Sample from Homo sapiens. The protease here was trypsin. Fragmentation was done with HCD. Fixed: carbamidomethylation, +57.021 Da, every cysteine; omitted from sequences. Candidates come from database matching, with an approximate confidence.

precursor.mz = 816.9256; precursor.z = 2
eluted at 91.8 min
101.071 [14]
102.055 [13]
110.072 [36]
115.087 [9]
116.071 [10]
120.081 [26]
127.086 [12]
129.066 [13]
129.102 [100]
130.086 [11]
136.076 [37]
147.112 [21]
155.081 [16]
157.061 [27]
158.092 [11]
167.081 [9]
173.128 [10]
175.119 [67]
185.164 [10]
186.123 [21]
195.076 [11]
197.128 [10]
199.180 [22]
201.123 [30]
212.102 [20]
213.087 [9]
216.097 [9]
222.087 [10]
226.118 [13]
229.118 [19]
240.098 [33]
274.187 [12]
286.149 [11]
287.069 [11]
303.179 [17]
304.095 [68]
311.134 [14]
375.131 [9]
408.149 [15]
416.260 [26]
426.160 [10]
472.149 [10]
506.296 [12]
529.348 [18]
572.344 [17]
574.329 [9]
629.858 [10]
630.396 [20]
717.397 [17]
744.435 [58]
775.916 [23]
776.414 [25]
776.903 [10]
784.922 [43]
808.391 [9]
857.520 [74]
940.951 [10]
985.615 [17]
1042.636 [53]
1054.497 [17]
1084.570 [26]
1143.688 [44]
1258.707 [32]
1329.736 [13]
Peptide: [Carbamyl]-Q[Deamidated]MADTGKLNTLLQR, almost certain, 99%
PTMs: carbamylation on the N-terminus and deamidation on Q1 | Chemical formula: C67H117N21O24S | Precursor mass error: +4.0 ppm | Cleavages seen: 12 of 13 | Species: Homo sapiens | Stretches of unproven order: Q1-M2
Peaks accounted for:
175.119  y1+
303.179  y2+
416.260  y3+
529.348  y4+
630.396  y5+
744.435  y6+
857.520  y7+
985.615  y8+
1042.636  y9+
1143.688  y10+
572.344  y10++
1258.707  y11+
629.858  y11++
1329.736  y12+
304.095  b2+
375.131  b3+
158.092  y1-NH3+
286.149  y2-NH3+
287.069  b2-NH3+
472.149  b4-H2O+
186.123  int GK
216.097  int NT
101.071  Imm-Q